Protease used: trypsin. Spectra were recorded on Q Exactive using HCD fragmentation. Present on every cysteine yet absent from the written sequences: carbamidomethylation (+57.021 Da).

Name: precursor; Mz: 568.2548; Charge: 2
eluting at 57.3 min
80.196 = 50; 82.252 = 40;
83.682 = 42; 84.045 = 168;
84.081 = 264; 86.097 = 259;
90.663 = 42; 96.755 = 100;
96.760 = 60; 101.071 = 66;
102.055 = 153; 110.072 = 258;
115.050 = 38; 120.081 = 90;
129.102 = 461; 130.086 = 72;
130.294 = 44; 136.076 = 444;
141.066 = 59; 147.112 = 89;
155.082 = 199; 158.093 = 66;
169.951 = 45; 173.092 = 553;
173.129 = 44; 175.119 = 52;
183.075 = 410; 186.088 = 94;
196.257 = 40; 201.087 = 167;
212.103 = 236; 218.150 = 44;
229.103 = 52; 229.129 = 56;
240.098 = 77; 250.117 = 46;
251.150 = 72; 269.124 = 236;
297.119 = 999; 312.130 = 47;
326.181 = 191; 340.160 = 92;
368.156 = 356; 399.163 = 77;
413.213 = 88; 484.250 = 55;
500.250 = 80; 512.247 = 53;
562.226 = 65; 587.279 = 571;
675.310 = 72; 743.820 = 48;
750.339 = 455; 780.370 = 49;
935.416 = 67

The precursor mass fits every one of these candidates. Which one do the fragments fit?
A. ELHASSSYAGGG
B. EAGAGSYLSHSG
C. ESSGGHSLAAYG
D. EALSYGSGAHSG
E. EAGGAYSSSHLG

E. How many b and y ions does each candidate match? 0 for A, 4 for B, 0 for C, 3 for D and 7 for E.

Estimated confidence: 0.99
Peak annotations: 326.181 -> y3, 413.213 -> y4, 500.250 -> y5, 587.279 -> y6, 750.339 -> y7, 935.416 -> y10, 201.087 -> b2, 183.075 -> b2-H2O, 240.098 -> b3-H2O, 297.119 -> b4-H2O, 368.156 -> b5-H2O, 102.055 -> a1, 173.092 -> a2, 115.050 -> GG internal, 186.088 -> AGG internal, 251.150 -> HL internal, 312.130 -> SSH internal, 399.163 -> SSSH internal, 84.045 -> imm(E-H2O), 86.097 -> imm(L/I), 110.072 -> imm(H), 136.076 -> imm(Y)